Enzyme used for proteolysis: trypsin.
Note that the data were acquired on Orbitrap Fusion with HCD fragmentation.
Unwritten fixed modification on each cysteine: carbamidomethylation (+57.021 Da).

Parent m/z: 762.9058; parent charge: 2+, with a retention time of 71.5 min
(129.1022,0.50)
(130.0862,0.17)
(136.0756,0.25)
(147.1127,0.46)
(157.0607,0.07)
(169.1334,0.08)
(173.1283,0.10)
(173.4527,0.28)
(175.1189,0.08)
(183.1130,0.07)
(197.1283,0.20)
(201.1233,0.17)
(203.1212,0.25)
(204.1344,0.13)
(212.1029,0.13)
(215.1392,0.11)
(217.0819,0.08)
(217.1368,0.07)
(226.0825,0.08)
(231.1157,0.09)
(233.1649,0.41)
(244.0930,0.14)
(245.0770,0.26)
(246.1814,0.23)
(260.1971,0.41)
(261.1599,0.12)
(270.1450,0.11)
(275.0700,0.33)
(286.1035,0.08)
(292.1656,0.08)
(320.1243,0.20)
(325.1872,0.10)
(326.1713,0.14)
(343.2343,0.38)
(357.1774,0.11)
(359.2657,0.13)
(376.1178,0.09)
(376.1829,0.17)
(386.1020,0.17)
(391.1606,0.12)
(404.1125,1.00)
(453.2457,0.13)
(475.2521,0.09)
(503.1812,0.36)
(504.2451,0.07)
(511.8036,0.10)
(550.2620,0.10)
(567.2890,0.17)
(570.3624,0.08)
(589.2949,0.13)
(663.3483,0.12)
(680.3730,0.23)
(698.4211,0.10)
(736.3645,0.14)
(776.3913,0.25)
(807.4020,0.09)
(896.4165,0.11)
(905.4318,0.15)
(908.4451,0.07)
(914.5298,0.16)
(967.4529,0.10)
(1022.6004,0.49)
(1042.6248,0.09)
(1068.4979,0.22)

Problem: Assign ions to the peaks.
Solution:
y_1-H2O: 129.10
y_1-NH3: 130.09
imm. Y: 136.08
y_1: 147.11
y_2: 246.18
b_3: 320.12
y_3: 359.27
b_8: 896.42
y_9: 914.53
b_9: 967.45
y_10: 1042.62

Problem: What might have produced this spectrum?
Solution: DGFYKGEVAQAIVK
Confidence in the match: 0.99

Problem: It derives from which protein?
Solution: Glutathione hydrolase proenzyme (ggt, D5REI2), residues 250 to 263.

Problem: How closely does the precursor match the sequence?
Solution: The error is -0.9 ppm, given a calculated m/z of 762.9065.

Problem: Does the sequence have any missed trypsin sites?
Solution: No cut occurred after K5, so the count is 1.

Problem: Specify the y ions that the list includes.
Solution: y1, y2, y3, y9 and y10.